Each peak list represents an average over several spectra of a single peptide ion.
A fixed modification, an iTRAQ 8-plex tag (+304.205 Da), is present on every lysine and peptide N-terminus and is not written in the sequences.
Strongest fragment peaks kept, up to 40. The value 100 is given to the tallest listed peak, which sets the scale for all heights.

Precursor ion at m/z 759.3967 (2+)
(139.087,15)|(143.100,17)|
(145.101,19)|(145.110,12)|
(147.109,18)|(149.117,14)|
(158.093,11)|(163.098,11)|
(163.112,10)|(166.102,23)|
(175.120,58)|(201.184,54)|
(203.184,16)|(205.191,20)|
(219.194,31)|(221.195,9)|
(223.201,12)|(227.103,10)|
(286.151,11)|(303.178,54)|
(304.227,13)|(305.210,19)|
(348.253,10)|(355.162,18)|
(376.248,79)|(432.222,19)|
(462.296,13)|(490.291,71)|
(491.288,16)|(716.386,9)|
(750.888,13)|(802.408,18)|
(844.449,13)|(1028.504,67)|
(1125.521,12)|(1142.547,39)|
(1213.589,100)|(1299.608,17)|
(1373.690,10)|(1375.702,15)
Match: ANPEQLEEQR
Chance of being right: 99%
Modified residues: only the fixed ones
Intensity explained: 56%
Cleavages seen: 7 of 9
Source protein: Regulator of ribonuclease activity B (rraB, P0AF90)
Protein positions: 2-11
Species: Escherichia coli
Stretches of unproven order: P3-E4, L6-E7
Annotation:
| m/z | ion |
|---|---|
| 175.120 | y1 |
| 303.178 | y2 |
| 432.222 | y3 |
| 802.408 | y6 |
| 1028.504 | y8 |
| 1142.547 | y9 |
| 376.248 | b1 |
| 490.291 | b2 |
| 716.386 | b4 |
| 844.449 | b5 |
| 158.093 | y1-NH3 |
| 286.151 | y2-NH3 |
| 1125.521 | y9-NH3 |
| 348.253 | a1 |
| 462.296 | a2 |
| 750.888 | precursor-NH3(2+) |
| 227.103 | int. PE |
| 355.162 | int. PEQ |
| 305.210 | cleaved tag |
| 491.288 | b2 M+1 |

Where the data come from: Species of origin: Escherichia coli. Peptide fragmentation: HCD.